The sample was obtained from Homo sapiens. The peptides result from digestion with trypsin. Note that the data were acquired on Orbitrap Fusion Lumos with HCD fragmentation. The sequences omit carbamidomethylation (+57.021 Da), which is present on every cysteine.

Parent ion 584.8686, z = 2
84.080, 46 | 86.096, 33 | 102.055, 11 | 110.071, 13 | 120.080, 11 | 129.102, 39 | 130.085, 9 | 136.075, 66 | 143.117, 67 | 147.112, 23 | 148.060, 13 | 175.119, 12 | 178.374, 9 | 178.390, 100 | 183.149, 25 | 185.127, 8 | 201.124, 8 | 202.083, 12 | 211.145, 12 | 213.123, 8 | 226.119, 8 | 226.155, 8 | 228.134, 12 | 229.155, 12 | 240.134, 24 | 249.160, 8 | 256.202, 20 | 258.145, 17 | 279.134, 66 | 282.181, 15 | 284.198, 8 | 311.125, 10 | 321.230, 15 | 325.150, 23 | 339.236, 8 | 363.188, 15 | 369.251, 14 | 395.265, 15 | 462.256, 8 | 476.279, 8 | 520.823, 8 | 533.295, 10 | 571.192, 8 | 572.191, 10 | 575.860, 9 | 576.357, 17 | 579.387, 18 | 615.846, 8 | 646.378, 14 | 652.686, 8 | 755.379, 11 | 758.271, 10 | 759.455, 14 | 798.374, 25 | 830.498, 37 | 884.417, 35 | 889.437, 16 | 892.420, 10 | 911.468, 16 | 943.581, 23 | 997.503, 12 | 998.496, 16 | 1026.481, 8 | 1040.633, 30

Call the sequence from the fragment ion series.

The neutral mass is 1167.723 Da for the 2+ precursor at m/z 584.8686.

The y ions, taken from the C-terminus, build up from water plus a proton (19.018):
y1 147.112: +128.094 = K
y3 363.188: +216.076 = a gap, perhaps D + T, or E + S
y4 462.256: +99.068 = V
y5 533.295: +71.039 = A
y6 646.378: +113.083 = L/I
y7 759.455: +113.077 = L/I
y8 830.498: +71.043 = A
y9 943.581: +113.083 = L/I
y10 1040.633: +97.052 = P
Step from the last y ion to MH+: 128.10 = K

Stepping through the b ions from the N-terminus, beginning from a proton (1.007):
b2 226.155: +225.148 = a gap, perhaps K + P
b3 339.236: +113.081 = L/I

Result: KPLALLAV<216.076>K, incomplete where a mass is shown. Read L as L or I.

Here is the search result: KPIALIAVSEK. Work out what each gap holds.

216.076 = SE (calculated 216.075)
Whole peptide: calculated 1167.723 Da, measured 1167.723.

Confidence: near certain
Matched peaks:
ion	m/z
imm K-NH3	84.080
y_1-H2O	129.102
y_8	830.498
imm L/I	86.096
y_10	1040.633
y_9	943.581
y_1	147.112
internal-PIALIA	579.387
prec-NH3++	576.357
y_2-H2O	258.145
y_3	363.188
b_8-NH3++	395.265
internal-PIA	282.181
b_3-H2O	321.230
internal-ALIA	369.251
y_6	646.378
y_7	759.455
imm E	102.055
y_5	533.295
prec-H2O++	575.860
y_1-NH3	130.085
y_10++	520.823
internal-IAV	284.198
b_3	339.236
y_4	462.256
b_2	226.155